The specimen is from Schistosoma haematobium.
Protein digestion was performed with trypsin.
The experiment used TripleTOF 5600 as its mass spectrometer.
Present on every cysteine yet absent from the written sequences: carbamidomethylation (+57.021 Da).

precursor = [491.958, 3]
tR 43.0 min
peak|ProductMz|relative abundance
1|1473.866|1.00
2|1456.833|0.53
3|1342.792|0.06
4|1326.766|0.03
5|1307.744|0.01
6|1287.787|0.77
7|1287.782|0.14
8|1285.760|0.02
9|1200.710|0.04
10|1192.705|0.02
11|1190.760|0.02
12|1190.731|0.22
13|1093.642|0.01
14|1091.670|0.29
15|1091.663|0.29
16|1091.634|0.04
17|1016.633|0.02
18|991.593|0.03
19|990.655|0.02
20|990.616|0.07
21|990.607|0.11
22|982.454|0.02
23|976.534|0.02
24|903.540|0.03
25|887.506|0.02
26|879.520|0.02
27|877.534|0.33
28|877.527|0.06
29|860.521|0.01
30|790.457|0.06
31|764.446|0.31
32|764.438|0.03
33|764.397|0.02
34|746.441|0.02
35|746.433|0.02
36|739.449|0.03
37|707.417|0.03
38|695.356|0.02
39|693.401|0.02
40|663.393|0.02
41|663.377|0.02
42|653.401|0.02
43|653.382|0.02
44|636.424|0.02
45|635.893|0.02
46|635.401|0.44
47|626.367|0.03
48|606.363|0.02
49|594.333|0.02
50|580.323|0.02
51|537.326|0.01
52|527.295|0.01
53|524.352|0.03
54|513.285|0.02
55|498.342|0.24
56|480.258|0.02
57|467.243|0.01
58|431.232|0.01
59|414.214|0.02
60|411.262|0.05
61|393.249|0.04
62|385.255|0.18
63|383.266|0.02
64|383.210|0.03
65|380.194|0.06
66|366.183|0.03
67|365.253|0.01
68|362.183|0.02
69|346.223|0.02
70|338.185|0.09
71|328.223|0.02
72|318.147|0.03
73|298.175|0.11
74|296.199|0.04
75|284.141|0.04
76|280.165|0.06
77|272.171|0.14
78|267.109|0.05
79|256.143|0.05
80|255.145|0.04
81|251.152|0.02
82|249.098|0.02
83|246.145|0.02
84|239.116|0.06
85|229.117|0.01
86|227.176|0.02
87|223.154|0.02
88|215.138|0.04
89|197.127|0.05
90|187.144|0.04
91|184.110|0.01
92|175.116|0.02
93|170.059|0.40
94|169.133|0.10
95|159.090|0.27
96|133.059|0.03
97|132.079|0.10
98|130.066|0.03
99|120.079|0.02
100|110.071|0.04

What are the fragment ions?
| m/z | ion |
|---|---|
| 175.116 | y1 |
| 272.171 | y2 |
| 385.255 | y3 |
| 498.342 | y4 |
| 635.401 | y5 |
| 764.438 | y6 |
| 877.527 | y7 |
| 990.607 | y8 |
| 1091.663 | y9 |
| 1190.731 | y10 |
| 1287.782 | y11 |
| 284.141 | b2 |
| 383.210 | b3 |
| 976.534 | b8 |
| 255.145 | y2-NH3 |
| 746.433 | y6-H2O |
| 537.326 | y9-H2O(2+) |
| 256.143 | a2 |
| 1473.866 | p |
| 280.165 | internal PVT-H2O |
| 298.175 | internal PVT |
| 328.223 | internal TLL |
| 362.183 | internal LEH-H2O |
| 380.194 | internal LEH |
| 411.262 | internal PVTL |
| 110.071 | immonium H |
| 159.090 | immonium W |

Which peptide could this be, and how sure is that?
WPVTLLEHILPR (high)

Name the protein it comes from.
Alpha-1,4 glucan phosphorylase (MS3_00004566, A0A095AGK7), residues 381 to 392.

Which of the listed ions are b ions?
b2, b3 and b8.

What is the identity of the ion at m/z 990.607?
m/z 990.607 is labelled y8, which refers to the last 8 residues (LLEHILPR), charge 1+.

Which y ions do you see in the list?
y1, y2, y3, y4, y5, y6, y7, y8, y9, y10 and y11.